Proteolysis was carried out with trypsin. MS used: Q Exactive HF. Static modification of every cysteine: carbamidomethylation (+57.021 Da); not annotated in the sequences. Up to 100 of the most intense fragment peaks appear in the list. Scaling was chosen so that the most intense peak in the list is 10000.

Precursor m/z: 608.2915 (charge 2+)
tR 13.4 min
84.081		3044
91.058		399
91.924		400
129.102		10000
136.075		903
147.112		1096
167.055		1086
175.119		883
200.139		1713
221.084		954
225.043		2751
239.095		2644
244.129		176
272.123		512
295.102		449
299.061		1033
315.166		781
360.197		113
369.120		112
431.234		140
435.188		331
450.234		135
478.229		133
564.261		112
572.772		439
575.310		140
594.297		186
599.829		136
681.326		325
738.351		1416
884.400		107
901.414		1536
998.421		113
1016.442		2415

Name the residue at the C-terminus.
R, that is, arginine.

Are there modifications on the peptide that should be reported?
Negative.

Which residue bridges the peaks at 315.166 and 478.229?
Gap: 163.063 | Match: tyrosine (Y) | Residue mass: 163.063

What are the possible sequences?
AKDYGSYAQGR
Chance of being right: 0.99

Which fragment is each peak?
84.081: imm K-NH3; 1016.442: y(9)+; 200.139: b(2)+; 901.414: y(8)+; 738.351: y(7)+; 136.075: imm Y; 175.119: y(1)+; 315.166: b(3)+; 572.772: y(10)++; 681.326: y(6)+; 594.297: y(5)+; 431.234: y(4)+; 450.234: a(4)+; 478.229: b(4)+; 360.197: y(3)+; 998.421: y(9)-H2O+; 564.261: y(10)-NH3++